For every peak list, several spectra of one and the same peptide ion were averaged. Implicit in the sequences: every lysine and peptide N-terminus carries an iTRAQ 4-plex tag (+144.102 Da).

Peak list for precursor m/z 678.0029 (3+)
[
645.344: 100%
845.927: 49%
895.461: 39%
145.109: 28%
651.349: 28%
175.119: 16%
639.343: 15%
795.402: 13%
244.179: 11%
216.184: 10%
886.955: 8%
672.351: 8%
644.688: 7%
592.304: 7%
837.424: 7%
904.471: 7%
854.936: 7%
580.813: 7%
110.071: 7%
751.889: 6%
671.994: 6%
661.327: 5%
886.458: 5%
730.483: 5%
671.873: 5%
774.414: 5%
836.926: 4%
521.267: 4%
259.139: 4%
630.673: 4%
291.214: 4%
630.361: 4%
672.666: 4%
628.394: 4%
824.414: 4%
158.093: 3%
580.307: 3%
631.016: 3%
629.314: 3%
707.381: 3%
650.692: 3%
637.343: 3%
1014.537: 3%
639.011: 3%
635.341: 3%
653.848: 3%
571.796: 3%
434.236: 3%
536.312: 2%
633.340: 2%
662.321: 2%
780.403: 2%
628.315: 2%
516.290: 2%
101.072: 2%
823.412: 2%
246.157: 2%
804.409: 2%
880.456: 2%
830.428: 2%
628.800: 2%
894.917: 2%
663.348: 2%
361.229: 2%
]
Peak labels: {"y_1": 175.119, "y_4": 434.236, "y_5": 521.267, "y_6": 592.304, "y_16^2": 894.917, "b_1": 244.179, "b_9^2": 580.813, "b_10^2": 637.343, "y_1-NH3": 158.093, "y_2-NH3": 259.139, "y_7-H3PO4": 661.327, "y_8-H3PO4": 774.414, "y_10-H3PO4^2": 516.290, "y_11-H3PO4^2": 580.307, "y_14-H3PO4^2": 751.889, "y_15-H3PO4^2": 795.402, "y_16-H3PO4^2": 845.927, "b_11-H3PO4^2": 671.873, "b_12-H3PO4^2": 707.381, "b_16-H3PO4^2": 880.456, "a_1": 216.184, "p-H3PO4^3": 645.344, "p-H2O^3": 671.994, "imm. Q": 101.072, "tag ion": 145.109, "y_7-H3PO4 M+1": 662.321}
Peptide call: VTSSQQQTRIS(+79.97)ASSATR (confidence 95%)
Elemental formula: C75[13C]3H139N27[15N]O33P
Intensity explained: 58%
Bonds covered: 7 of 16
Species: Mus musculus
Order taken from the database: T2-R9, S14-T16

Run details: Species: Mus musculus. Note that fragmentation was by HCD.